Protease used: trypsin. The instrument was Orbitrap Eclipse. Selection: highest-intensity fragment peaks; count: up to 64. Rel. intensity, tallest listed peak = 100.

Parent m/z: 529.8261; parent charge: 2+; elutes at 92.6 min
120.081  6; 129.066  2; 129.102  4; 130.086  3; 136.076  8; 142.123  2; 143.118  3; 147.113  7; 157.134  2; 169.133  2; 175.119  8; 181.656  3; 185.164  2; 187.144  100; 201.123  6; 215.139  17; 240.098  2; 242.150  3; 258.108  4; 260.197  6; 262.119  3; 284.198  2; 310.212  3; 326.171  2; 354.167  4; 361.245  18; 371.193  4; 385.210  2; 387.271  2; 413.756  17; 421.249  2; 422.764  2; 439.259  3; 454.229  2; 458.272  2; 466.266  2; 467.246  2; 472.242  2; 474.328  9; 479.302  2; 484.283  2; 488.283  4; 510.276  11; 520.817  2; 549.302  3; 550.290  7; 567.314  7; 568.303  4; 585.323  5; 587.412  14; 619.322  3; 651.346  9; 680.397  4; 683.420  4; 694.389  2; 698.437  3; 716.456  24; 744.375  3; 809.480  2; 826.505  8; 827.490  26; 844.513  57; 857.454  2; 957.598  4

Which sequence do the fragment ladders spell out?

Precursor m/z 529.8261 at 2+ works out to 1057.638 Da neutral mass.

Here is the y series, read from the C-terminus and starting from water plus a proton (19.018):
y1 147.113: +128.095 = K
y2 260.197: +113.084 = L/I
y3 361.245: +101.048 = T
y4 474.328: +113.083 = L/I
y5 587.412: +113.084 = L/I
y6 716.456: +129.044 = E
y7 844.513: +128.057 = Q
y8 957.598: +113.085 = L/I
From the final y ion to the full peptide (MH+): 101.05 = T

b series, N-terminal residue first, counted from a proton (1.007):
b2 215.139: +214.132 = possibly L/I + T (order not shown)
b4 472.242: +257.103 = possibly A + W, or C(+57.02) + P, or E + Q (order not shown)
b5 585.323: +113.081 = L/I

Result: TLQELLTIK, 1057.638 Da (calculated). The ladders do not distinguish L from I.

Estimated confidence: almost certain
Ions assigned: 147.113 is y1 | 260.197 is y2 | 361.245 is y3 | 474.328 is y4 | 587.412 is y5 | 716.456 is y6 | 844.513 is y7 | 422.764 is y7^2 | 957.598 is y8 | 479.302 is y8^2 | 215.139 is b2 | 472.242 is b4 | 585.323 is b5 | 129.102 is y1-H2O | 130.086 is y1-NH3 | 826.505 is y7-H2O | 827.490 is y7-NH3 | 413.756 is y7-H2O^2 | 326.171 is b3-NH3 | 454.229 is b4-H2O | 567.314 is b5-H2O | 568.303 is b5-NH3 | 680.397 is b6-H2O | 187.144 is a2 | 520.817 is prec-H2O^2 | 240.098 is internal QE-H2O | 242.150 is internal LQ | 258.108 is internal QE | 371.193 is internal LQE